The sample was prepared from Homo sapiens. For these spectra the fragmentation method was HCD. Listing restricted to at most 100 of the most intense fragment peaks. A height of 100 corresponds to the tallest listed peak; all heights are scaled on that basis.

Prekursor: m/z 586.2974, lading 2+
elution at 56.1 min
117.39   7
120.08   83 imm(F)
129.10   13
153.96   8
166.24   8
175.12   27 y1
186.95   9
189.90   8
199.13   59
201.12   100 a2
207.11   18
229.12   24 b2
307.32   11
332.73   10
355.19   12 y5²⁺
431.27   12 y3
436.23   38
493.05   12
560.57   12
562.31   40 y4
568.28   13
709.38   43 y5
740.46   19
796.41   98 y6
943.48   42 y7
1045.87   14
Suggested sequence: DLFSFMQKR
Chance of being right: 0.99
Modified residues: none | Calculated mass: 1170.5856 Da | Matched intensity: 65% | Measured neutral mass: 1170.580 Da